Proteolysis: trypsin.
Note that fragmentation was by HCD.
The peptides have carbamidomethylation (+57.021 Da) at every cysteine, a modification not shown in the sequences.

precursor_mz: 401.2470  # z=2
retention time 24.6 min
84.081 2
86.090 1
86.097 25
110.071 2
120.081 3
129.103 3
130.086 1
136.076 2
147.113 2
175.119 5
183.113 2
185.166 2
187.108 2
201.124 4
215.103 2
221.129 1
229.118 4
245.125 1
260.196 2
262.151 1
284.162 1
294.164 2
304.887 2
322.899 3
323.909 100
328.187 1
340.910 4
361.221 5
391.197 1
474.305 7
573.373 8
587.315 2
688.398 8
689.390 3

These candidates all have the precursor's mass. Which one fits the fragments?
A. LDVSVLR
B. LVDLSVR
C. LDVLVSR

Best fit: C
Ion types: b and y; matched: 6 for A, 5 for B and 8 for C.

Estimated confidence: high, 99%
What each peak is: imm. L/I 86.097, y1 175.119, a2 201.124, b2 229.118, y2-17 245.125, y2 262.151, b3 328.187, y3 361.221, y4 474.305, y5 573.373, y6 688.398